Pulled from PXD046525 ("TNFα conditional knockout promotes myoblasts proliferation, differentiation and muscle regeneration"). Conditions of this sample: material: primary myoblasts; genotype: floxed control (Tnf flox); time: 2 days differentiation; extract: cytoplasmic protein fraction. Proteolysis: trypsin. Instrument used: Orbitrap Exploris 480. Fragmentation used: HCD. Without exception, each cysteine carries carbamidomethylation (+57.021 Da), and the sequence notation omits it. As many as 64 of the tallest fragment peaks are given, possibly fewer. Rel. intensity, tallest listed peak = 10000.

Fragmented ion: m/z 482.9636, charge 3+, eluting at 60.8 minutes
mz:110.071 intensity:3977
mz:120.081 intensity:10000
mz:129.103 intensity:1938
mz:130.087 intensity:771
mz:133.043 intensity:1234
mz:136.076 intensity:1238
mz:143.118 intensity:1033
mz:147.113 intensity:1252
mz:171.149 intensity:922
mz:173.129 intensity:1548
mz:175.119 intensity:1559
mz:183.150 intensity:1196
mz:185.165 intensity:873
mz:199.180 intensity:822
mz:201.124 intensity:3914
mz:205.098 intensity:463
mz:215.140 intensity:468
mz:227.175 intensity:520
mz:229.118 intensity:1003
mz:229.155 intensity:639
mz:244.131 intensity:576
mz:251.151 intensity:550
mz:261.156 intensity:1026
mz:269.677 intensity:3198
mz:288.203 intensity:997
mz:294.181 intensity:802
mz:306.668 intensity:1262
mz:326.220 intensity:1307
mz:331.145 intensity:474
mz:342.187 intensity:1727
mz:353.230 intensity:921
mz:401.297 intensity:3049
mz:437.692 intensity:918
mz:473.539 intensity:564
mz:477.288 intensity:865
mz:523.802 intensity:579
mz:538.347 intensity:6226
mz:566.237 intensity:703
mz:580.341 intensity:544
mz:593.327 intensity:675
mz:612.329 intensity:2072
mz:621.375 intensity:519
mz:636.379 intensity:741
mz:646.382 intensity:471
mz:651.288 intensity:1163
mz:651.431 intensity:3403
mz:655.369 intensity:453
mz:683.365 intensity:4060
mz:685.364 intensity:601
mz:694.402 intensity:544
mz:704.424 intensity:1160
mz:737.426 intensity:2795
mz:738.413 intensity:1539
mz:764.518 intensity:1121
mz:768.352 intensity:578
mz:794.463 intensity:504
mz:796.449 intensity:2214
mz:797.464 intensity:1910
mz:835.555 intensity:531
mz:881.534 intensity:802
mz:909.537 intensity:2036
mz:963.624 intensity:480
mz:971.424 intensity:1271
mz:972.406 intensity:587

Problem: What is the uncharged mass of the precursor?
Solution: That works out to 1445.869 Da: (m/z − 1.00728) × 3.

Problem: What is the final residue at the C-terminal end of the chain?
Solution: Arginine, written R.

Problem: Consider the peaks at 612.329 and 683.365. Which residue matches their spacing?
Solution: Between the peaks lies a gap of 71.036, matching alanine (A), for which the residue mass is 71.037.

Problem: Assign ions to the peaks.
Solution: 175.119 y1; 288.203 y2; 538.347 y4; 269.677 y4++; 651.431 y5; 326.220 y5++; 764.518 y6; 835.555 y7; 963.624 y8; 353.230 b3; 612.329 b5; 306.668 b5++; 683.365 b6; 342.187 b6++; 796.449 b7; 909.537 b8; 523.802 b9++; 580.341 b10++; 655.369 a6; 477.288 precursor-NH3+++; 199.180 int LL-CO; 227.175 int LL; 251.151 int LH; 331.145 int MQA; 110.071 H immonium

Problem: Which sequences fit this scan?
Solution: RPVMQALLHIIR
How sure: near certain

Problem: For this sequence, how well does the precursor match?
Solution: The computed m/z is 482.9624; the error is therefore +2.5 ppm.

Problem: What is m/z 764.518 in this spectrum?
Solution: At m/z 764.518 the ion is y6, which denotes the last 6 residues (LLHIIR), charge 1+.

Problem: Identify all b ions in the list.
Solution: b3, b5, b6, b7, b8, b9 and b10.